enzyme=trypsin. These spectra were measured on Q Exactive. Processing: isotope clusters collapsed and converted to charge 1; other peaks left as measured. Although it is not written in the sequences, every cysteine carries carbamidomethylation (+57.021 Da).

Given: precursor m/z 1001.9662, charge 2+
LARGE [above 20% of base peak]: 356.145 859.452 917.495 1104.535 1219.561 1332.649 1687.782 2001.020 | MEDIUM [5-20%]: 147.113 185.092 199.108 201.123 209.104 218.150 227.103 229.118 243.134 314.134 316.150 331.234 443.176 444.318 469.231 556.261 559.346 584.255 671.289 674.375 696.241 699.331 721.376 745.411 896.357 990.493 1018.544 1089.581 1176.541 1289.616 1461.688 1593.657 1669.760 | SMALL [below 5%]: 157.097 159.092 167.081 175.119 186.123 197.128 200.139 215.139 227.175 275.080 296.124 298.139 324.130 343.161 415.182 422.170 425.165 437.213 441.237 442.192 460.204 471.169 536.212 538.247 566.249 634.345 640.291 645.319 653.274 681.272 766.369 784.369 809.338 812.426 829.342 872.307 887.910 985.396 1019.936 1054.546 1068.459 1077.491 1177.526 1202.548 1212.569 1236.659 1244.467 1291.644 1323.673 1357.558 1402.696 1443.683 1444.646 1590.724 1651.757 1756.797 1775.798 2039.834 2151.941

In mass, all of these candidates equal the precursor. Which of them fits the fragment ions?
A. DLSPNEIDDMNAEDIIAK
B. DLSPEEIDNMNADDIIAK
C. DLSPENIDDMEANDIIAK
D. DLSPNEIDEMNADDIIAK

B, i.e. DLSPEEIDNMNADDIIAK.

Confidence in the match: confident, 99%
Fragment ions: y1 (147.113), int SP-CO (157.097), int SP-H2O (167.081), int SP (185.092), int PE-CO (199.108), y2-H2O (200.139), a2 (201.123), int EI-CO (215.139), y2 (218.150), int PE (227.103), int II (227.175), b2 (229.118), int EI (243.134), int SPE-H2O (296.124), b3-H2O (298.139), int SPE (314.134), b3 (316.150), y3 (331.234), int IDN (343.161), int PEE (356.145), int ADDI (415.182), int SPEE (443.176), y4 (444.318), int PEEI (469.231), y5 (559.346), int PEEID (584.255), b6-H2O (653.274), b6 (671.289), y6 (674.375), y7 (745.411), b7-H2O (766.369), b7 (784.369), y8 (859.452), y16(2+) (887.910), y9 (990.493), y10 (1104.535), y11 (1219.561), y12 (1332.649), y13-H2O (1443.683), y13 (1461.688), y14 (1590.724), y15-H2O (1669.760), y15 (1687.782), y16-H2O (1756.797)